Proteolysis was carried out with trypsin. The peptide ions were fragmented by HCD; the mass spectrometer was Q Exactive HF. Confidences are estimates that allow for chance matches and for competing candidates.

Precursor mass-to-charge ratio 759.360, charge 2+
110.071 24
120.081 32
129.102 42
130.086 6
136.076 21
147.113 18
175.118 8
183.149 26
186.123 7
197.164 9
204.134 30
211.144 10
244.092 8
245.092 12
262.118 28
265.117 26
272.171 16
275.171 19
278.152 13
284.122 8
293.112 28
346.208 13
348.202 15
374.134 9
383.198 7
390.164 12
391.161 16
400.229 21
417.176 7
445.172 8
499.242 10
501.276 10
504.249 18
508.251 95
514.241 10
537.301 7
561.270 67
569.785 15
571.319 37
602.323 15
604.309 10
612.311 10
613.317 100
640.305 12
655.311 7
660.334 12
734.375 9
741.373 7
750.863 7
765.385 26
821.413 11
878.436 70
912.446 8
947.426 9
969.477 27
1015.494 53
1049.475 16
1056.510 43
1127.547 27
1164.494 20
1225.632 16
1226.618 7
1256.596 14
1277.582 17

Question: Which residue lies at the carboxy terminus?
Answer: That is arginine (R).

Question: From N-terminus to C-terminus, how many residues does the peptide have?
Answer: 13 residues in total.

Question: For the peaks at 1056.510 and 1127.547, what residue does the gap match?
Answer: The distance between the peaks is 71.037, which fits the residue mass of alanine (A), 71.037.

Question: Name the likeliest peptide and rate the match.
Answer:
* FNEASGFYTTPQR: 0.90

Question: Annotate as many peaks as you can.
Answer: y9 at 1056.510; Imm-F at 120.081; b2 at 262.118; y8 at 969.477; y10 at 1127.547; y6 at 765.385; y3 at 400.229; Imm-Y at 136.076; b3 at 391.161; y5 at 602.323; y11 at 1256.596; b2-NH3 at 245.092; y4 at 501.276; b3-NH3 at 374.134; y7 at 912.446; b4-NH3 at 445.172; y1 at 175.118; y6++ at 383.198

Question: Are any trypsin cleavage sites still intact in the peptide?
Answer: Count: 0.

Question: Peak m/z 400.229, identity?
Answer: m/z 400.229 corresponds to y3, i.e. the last 3 residues (PQR), charge 1+.